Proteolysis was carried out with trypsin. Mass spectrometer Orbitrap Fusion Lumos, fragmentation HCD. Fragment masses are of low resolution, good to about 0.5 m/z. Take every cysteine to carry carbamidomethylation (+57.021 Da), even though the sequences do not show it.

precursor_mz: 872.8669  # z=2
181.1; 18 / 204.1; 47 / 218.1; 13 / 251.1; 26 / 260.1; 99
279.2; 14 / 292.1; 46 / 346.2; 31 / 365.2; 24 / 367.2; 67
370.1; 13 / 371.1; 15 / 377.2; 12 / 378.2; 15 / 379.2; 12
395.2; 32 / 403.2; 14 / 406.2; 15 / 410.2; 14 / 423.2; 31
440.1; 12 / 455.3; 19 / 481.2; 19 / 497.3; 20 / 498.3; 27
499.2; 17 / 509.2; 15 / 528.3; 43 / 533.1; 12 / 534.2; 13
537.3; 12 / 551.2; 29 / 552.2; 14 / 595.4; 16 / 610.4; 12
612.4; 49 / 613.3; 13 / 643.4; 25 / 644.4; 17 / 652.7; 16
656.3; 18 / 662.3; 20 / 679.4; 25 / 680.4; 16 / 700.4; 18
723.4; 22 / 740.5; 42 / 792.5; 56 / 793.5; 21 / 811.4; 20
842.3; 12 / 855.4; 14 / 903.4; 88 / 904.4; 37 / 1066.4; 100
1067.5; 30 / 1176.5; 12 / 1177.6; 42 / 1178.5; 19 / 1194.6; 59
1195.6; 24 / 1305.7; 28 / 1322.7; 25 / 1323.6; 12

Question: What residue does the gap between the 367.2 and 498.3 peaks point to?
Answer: The two peaks differ by 131.1; this matches methionine (M), residue mass 131.0.

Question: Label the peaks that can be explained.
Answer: {"204.1": "y2 +GK", "367.2": "y3 +Y", "498.3": "y4 +M", "612.4": "y5 +N", "740.5": "y6 +Q", "903.4": "y7 +Y", "1066.4": "y8 +Y", "1194.6": "y9 +Q", "1322.7": "y10 +Q", "260.1": "b3 +SGD", "423.2": "b4 +Y", "551.2": "b5 +Q", "679.4": "b6 +Q", "842.3": "b7 +Y", "595.4": "y5-NH3", "723.4": "y6-NH3", "1176.5": "y9-H2O", "1177.6": "y9-NH3", "533.1": "b5-H2O", "534.2": "b5-NH3", "662.3": "b6-NH3", "395.2": "a4", "552.2": "b5 iso1", "613.3": "y5 iso1", "904.4": "y7 iso1", "1067.5": "y8 iso1", "1178.5": "y9-NH3 iso1", "1195.6": "y9 iso1", "1323.6": "y10 iso1"}

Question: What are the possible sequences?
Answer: SGDYQQYYQNMYGK
Chance of being right: 99%
Close rivals: nothing close

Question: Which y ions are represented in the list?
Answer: y2, y3, y4, y5, y6, y7, y8, y9 and y10.